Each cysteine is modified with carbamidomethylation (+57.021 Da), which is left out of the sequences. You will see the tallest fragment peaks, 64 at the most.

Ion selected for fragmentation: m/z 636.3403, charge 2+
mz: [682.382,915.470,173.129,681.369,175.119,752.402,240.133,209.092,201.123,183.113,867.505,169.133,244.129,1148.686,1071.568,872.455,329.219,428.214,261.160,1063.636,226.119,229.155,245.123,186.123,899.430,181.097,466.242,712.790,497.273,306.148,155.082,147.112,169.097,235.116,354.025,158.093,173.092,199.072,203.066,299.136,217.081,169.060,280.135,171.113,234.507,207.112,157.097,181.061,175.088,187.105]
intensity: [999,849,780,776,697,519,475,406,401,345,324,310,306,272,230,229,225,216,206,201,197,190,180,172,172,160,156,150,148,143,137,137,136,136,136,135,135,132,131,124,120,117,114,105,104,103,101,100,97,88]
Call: LSGVYAPRPSAGP
Match probability: 99%
Formula: C57H90N16O17; Precursor error: -0.7 ppm; Explained intensity: 42%; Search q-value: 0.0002; Termini: one end was not made by the enzyme; Order not fixed by the main ion series: L1-S2, G3-V4, P7-R8, P9-S10, G12-P13
Peak labels: 155.082 y2-H2O, 173.092 y2, 173.129 a2, 183.113 b2-H2O, 201.123 b2, 226.119 y3-H2O, 240.133 b3-H2O, 244.129 y3, 428.214 y5, 681.369 y7, 752.402 y8, 915.470 y9, 1071.568 y11

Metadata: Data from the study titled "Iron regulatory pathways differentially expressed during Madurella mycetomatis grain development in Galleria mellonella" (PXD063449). Material from Madurella mycetomatis was analysed. The sample: strain: MM55; material: mycelia; treatment: iron limitation; time: 7 days; medium: iron-deplete yeast nitrogen base with glucose and glutamine, pH 6.5; extract: SDS lysate, FASP tryptic digest. Cleaved with trypsin. The mass spectrometer used was Q Exactive, with HCD as the fragmentation method.